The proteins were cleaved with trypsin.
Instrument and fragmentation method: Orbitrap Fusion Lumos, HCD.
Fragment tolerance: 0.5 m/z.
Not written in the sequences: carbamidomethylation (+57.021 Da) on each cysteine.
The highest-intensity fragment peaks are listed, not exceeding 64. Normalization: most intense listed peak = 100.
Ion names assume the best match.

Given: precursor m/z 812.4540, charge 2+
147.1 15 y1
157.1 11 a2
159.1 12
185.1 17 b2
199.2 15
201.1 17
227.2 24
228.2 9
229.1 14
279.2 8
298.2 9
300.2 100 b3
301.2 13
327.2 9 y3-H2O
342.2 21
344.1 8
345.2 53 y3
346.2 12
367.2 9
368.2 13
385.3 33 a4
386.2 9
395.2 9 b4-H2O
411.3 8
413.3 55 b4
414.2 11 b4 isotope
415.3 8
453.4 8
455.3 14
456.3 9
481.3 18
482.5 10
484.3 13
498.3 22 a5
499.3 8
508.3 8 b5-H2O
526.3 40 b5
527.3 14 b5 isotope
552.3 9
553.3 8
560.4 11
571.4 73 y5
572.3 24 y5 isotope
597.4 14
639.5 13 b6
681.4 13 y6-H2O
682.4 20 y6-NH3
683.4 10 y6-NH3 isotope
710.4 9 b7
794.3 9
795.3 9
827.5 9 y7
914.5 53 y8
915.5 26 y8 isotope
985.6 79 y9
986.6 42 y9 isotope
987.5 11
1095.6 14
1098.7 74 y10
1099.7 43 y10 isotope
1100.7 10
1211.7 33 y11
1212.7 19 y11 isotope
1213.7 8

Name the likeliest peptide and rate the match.
LADLLLASQQPEPTK
Confidence: confident